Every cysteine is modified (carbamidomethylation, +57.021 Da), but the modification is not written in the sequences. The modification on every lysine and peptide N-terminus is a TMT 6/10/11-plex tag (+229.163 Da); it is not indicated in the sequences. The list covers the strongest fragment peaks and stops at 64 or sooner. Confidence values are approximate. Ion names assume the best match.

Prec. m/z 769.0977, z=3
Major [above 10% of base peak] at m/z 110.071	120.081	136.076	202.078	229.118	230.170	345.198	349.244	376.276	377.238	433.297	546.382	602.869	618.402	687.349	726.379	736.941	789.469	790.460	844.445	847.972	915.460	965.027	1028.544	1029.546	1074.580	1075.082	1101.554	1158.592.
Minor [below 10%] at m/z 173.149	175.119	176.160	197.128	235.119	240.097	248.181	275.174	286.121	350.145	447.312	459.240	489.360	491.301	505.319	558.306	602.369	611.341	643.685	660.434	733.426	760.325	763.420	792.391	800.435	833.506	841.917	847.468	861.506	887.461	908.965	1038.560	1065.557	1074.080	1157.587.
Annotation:
mz,ion
376.28,y1
489.36,y2
618.40,y3
733.43,y4
847.47,y5
602.87,y6^2
790.46,y9^2
847.97,y10^2
611.34,y11^3
965.03,y12^2
643.69,y12^3
377.24,b1
726.38,b4
1101.55,b7
844.45,b10^2
908.97,b11^2
349.24,a1
763.42,precursor-17^3
350.15,internal PHD
110.07,imm. H
120.08,imm. F
230.17,tag ion
Possible identities:
1. FPHDLFDKNDEIK - 99%
Modifications: only the fixed ones
Molecular formula: C98[13C]12H168N21[15N]3O29
Precursor mass error: -0.4 ppm
Share of listed intensity explained: 49%
Cleavages seen: 10 of 12

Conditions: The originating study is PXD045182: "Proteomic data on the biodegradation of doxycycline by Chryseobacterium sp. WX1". The sample derives from Chryseobacterium sp. P567. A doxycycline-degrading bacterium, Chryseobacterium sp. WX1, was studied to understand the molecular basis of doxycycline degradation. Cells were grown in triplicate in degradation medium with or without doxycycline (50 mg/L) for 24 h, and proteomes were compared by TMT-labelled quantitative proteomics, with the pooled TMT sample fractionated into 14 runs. Recorded for this sample: strain: WX1; material: cells; time: 24 h; medium: doxycycline degradation medium. Peptides were generated by digestion with trypsin. These are HCD spectra acquired on Orbitrap Exploris 480.